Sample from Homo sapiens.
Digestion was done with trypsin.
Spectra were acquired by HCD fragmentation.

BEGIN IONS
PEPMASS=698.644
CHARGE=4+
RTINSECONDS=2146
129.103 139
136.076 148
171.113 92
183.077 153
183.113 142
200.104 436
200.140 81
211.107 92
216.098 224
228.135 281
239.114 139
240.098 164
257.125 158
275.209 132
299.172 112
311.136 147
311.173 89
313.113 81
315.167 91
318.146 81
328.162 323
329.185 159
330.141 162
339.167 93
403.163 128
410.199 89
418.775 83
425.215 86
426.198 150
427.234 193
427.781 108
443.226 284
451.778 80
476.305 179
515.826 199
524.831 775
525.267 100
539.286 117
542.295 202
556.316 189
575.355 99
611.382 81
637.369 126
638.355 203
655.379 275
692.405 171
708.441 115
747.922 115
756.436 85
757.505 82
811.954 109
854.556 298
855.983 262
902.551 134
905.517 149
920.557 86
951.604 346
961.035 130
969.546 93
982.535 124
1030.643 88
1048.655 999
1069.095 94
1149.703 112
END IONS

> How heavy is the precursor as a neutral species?
2790.547 Da. Working: subtract the proton mass 1.00728 from the m/z, then multiply by 4.

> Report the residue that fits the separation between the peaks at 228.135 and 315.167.
The step is 87.032; serine (S) has residue mass 87.032 and matches it.

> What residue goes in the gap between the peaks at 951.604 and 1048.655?
The step is 97.051; proline (P) has residue mass 97.053 and matches it.

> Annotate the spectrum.
275.21  y2 +KK
854.56  y7
427.78  y7 2+
951.60  y8 +P
476.31  y8 2+
1048.66  y9 +P
524.83  y9 2+
1149.70  y10 +T
575.36  y10 2+
692.41  y12 2+ +YA
756.44  y13 2+ +Q
855.98  y15 2+ +AQ
905.52  y16 2+ +V
969.55  y17 2+ +Q
1069.10  y19 2+ +AQ
228.14  b2 +IN
315.17  b3 +S
443.23  b4 +Q
556.32  b5 +L
655.38  b6 +V
982.54  b9 +AQQ
129.10  y1-H2O
418.78  y7-H2O 2+
1030.64  y9-H2O
515.83  y9-H2O 2+
747.92  y13-NH3 2+
811.95  y14-NH3 2+
961.04  y17-NH3 2+
211.11  b2-NH3
425.22  b4-H2O
426.20  b4-NH3
539.29  b5-NH3
637.37  b6-H2O
638.36  b6-NH3
200.14  a2
171.11  int. VA
200.10  int. AQ
216.10  int. SQ
257.13  int. QQ
299.17  int. VAQ
311.17  int. SQL-H2O
328.16  int. AQQ
329.19  int. SQL
330.14  int. NSQ
427.23  int. VAQQ
708.44  int. PPKKEK
136.08  immonium Y

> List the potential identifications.
INSQLVAQQVAQQYATPPPPKKEKK (prob. 99%)

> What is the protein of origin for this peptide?
RING1 and YY1-binding protein (RYBP, Q8N488), residues 57 to 81.

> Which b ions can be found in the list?
b2, b3, b4, b5, b6 and b9.

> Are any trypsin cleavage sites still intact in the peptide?
n = 3; after K21, K22 and K24.

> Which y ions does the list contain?
y2, y7, y8, y9, y10, y12, y13, y15, y16, y17 and y19.